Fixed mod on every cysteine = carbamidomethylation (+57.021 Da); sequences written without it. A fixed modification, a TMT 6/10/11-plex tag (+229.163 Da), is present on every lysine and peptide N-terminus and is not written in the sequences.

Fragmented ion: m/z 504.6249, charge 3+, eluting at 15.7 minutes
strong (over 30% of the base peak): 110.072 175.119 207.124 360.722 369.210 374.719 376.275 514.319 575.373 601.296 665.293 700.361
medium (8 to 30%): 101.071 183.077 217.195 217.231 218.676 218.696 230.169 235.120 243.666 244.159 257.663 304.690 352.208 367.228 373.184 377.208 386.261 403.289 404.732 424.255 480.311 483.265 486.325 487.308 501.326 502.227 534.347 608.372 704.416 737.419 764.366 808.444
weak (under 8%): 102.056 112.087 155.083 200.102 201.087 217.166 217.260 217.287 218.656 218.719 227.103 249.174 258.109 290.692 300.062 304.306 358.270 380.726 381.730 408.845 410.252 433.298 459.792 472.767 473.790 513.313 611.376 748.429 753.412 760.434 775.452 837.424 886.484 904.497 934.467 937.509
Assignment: HLQEAEAQK - 0.99
Modified residues: only the fixed ones; Theoretical neutral mass: 1510.8509 Da; Backbone bonds with an ion: 7 of 8; Observed mass: 1510.853 Da; Order taken from the database: A7-Q8
Interpreted peaks:
- y1, 376.275
- y3, 575.373
- y4, 704.416
- y5, 775.452
- y6, 904.497
- b1, 367.228
- b2, 480.311
- b3, 608.372
- b3(2+), 304.690
- b4, 737.419
- b4(2+), 369.210
- b5, 808.444
- b5(2+), 404.732
- b6, 937.509
- y2-18, 486.325
- y2-17, 487.308
- y2-17(2+), 244.159
- y6-18, 886.484
- immonium Q, 101.071
- immonium E, 102.056
- immonium H, 110.072
- whole tag, 230.169

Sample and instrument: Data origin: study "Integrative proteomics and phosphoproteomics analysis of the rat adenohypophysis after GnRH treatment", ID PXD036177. The origin of the sample is Rattus norvegicus. The sample: material: adenohypophysis; multiplexed conditions: negative control and GnRH (gonadorelin) treated. The proteins had been digested by trypsin. The instrument was Q Exactive HF, and the fragmentation method was HCD.